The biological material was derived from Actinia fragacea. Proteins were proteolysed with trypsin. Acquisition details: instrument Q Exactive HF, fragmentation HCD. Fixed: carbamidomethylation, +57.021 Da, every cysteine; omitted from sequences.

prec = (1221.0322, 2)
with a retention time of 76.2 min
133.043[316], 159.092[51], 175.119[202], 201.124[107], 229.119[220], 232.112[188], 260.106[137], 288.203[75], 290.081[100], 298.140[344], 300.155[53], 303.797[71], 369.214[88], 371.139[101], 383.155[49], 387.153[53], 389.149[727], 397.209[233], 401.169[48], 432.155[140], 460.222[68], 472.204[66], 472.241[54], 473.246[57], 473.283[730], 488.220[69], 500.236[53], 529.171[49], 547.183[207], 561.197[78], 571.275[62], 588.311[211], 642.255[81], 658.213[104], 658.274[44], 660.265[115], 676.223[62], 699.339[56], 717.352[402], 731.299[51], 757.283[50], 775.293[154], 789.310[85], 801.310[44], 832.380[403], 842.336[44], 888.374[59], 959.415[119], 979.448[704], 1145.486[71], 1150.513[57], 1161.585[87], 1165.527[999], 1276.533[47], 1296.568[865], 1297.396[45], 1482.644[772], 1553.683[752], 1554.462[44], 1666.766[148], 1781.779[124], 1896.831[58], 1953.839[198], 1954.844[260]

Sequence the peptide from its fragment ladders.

The precursor at m/z 1221.0322 with charge 2+ has a neutral mass of 2440.050 Da.

The y ladder begins at 19.018 (water plus a proton) and is read from the C-terminus:
y1 175.119: +156.101 = R
y2 288.203: +113.084 = L/I
y4 473.283: +185.080 = a gap that fits A + N, or G + Q (order open)
y5 588.311: +115.028 = D
y6 717.352: +129.041 = E
y7 832.380: +115.028 = D
y8 979.448: +147.068 = F
y9 1165.527: +186.079 = W
y10 1296.568: +131.041 = M
y11 1482.644: +186.076 = W
y12 1553.683: +71.039 = A
y13 1666.766: +113.083 = L/I
y15 1896.831: +230.065 = a gap consistent with D + D
y16 1953.839: +57.008 = G
Subtracting the last y ion from MH+: 487.22 = residues left unassigned

Starting from a proton (1.007), the b series reads from the N-terminus:
b2 229.119: +228.112 = a gap that fits D + L/I, or E + V, or M + P (order open)
b3 389.149: +160.030 = C(+57.02)
b4 488.220: +99.071 = V
b6 660.265: +172.045 = a gap that fits D + G (order open)
b7 775.293: +115.028 = D
b8 888.374: +113.081 = L/I
b9 959.415: +71.041 = A
b10 1145.486: +186.071 = W
b11 1276.533: +131.047 = M

b 660.265 plus y 1896.831 differs from the neutral mass plus two protons by 115.03 = D

Sequence with mass gaps: (228.112 Da)CVGDDLAWMWFDED(185.080 Da)LR. Read L as L or I.

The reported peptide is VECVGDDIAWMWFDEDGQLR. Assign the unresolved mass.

228.112 = VE (calculated 228.111)
185.080 = GQ (calculated 185.080)
Calculated mass 2440.046 Da; observed 2440.050 Da.

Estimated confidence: 0.99
Assigned peaks:
ion	m/z
y9	1165.527
y10	1296.568
y11	1482.644
y12	1553.683
y4	473.283
b3	389.149
y8	979.448
y7	832.380
y6	717.352
Imm-C(cam)	133.043
y16 isotope	1954.844
b2	229.119
y5	588.311
y1	175.119
y16	1953.839
CV-CO internal	232.112
b7	775.293
y13	1666.766
CVGD internal	432.155
CV internal	260.106
b9	959.415
b6	660.265
a2	201.124
b3-H2O	371.139
EC internal	290.081
b6-H2O	642.255
y2	288.203
b10	1145.486
b4	488.220
a4	460.222
b8	888.374
y15	1896.831
y6-H2O	699.339
VGDD internal	387.153
DIA internal	300.155
Imm-W	159.092
b7-H2O	757.283
GDDI internal	401.169
b11	1276.533